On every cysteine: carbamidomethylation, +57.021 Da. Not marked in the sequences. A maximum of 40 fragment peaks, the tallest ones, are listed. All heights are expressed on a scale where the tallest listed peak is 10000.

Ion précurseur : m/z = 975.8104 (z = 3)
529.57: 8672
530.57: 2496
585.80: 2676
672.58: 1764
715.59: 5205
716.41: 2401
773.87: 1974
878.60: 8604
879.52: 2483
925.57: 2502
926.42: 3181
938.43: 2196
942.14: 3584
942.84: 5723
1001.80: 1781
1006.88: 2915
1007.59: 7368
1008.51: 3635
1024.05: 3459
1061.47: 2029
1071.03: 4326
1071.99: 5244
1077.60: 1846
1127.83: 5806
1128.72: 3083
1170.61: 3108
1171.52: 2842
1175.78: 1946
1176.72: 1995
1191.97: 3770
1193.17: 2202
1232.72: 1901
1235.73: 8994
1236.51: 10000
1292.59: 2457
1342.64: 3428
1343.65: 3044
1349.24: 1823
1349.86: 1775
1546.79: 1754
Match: DLNLSELKYGVFGFGDYEYWPRKE, confident, 99%
PTMs: none
Formula: C138H193N31O40
Theoretical neutral mass: 2924.4021 Da
Cleavages seen: 16 of 23
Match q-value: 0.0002
Taxon: Schizosaccharomyces pombe
Neutral mass: 2924.409 Da
What each peak is:
* 529.57 = y4
* 530.57 = y4 iso1
* 585.80 = y8 2+
* 672.58 = b6
* 715.59 = y5
* 716.41 = y5 iso1
* 773.87 = y12 2+
* 878.60 = y6
* 879.52 = y6 iso1
* 925.57 = y15 2+
* 1006.88 = y16 2+
* 1007.59 = y7
* 1008.51 = y7 iso1
* 1071.03 = y17 2+
* 1127.83 = y18 2+
* 1170.61 = y8
* 1171.52 = y8 iso1
* 1191.97 = y19 2+
* 1232.72 = b11
* 1235.73 = y20 2+
* 1292.59 = y21 2+
* 1342.64 = y10
* 1343.65 = y10 iso1
* 1349.24 = y22 2+
* 1546.79 = y12

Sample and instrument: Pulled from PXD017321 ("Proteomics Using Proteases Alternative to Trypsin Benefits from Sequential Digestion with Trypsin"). The biological source of the sample is Schizosaccharomyces pombe OY26. Experimental condition: strain: oy26; material: whole cell lysate; extract: in-gel digest with AspN. Peptides were generated by digestion with Asp-N. Instrument = LTQ Orbitrap Elite; fragmentation = CID. The fragment scans are low resolution (about ±0.5 m/z).